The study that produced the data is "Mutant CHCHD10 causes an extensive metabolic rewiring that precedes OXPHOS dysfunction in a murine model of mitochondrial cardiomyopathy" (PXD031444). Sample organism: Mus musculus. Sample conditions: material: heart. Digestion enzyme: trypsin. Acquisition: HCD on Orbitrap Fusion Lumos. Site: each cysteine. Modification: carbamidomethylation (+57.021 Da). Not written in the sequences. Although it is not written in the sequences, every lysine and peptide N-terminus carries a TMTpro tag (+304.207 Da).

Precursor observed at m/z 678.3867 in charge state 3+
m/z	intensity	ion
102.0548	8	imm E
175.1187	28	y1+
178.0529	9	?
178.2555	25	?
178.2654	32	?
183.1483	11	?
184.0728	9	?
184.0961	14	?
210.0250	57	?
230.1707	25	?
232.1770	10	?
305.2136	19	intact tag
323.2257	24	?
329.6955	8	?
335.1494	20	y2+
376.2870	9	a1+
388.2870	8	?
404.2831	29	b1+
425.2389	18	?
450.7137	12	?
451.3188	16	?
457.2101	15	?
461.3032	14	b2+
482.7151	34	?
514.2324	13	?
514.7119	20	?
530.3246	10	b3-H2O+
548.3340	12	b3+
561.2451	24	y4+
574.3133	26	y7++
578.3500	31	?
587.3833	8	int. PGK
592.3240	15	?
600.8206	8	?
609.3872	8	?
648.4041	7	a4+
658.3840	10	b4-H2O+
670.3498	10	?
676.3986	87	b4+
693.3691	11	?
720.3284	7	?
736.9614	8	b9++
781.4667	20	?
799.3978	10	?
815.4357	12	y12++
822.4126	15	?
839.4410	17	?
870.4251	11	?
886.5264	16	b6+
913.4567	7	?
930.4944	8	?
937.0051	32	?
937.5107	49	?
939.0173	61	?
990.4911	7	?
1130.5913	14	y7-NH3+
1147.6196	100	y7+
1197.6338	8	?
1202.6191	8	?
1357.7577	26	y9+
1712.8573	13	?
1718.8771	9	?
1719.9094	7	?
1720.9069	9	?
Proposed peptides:
  VGSQPLPGKPECR 99%
Share of listed intensity explained: 40% | Bonds covered: 8 of 12 | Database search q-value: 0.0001 | Protein match: Cancer-related nucleoside-triphosphatase homolog (Ntpcr, Q9CQA9) | Order taken from the database: P5-L6, P7-K9, P10-E11